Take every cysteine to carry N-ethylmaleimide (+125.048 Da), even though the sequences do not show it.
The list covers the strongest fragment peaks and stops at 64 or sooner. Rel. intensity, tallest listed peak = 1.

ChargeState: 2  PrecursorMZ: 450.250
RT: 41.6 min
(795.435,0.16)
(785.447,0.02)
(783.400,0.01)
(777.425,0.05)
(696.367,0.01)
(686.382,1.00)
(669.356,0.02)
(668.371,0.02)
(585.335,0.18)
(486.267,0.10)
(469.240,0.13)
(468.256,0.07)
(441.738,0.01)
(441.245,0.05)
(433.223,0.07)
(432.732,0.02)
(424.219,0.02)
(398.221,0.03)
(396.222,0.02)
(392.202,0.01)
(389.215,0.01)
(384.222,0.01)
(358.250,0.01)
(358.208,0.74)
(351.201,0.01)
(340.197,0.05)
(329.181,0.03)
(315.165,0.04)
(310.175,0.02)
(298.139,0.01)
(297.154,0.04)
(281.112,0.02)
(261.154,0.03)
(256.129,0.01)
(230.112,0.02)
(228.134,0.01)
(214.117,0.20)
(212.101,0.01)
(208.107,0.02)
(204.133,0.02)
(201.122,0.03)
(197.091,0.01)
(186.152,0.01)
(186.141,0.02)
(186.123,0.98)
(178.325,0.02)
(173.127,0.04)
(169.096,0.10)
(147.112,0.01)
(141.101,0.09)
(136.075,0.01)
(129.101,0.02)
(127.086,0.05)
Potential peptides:
1. NVTVQPGGK: 0.99
PTMs: none
Formula: C38H66N12O13
Share of listed intensity explained: 82%
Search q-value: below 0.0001
Cleavage: one end was not made by the enzyme
Stretches of unproven order: none
Fragment ions: 147.112 is y1+; 204.133 is y2+; 261.154 is y3+; 358.208 is y4+; 486.267 is y5+; 585.335 is y6+; 686.382 is y7+; 785.447 is y8+; 214.117 is b2+; 315.165 is b3+; 696.367 is b7+; 129.101 is y1-H2O+; 340.197 is y4-H2O+; 469.240 is y5-NH3+; 668.371 is y7-H2O+; 669.356 is y7-NH3+; 384.222 is y8-H2O++; 197.091 is b2-NH3+; 297.154 is b3-H2O+; 298.139 is b3-NH3+; 396.222 is b4-H2O+; 186.123 is a2+; 441.245 is prec-H2O++; 441.738 is prec-NH3++; 173.127 is internal-VT-CO; 201.122 is internal-VT; 212.101 is internal-PGG; 228.134 is internal-VQ; 329.181 is internal-TVQ

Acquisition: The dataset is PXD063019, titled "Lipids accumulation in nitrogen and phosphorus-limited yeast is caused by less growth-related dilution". The study covers Yarrowia lipolytica and Rhodotorula toruloides. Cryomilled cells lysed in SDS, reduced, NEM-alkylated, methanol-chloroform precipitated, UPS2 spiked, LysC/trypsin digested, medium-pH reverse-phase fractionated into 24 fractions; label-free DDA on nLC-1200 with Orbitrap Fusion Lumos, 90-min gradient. Experimental condition: strain: IFO0880; material: cells; method: label-free data-dependent acquisition, Orbitrap Fusion Lumos. For digestion, trypsin was used. Fragment ions were generated by HCD.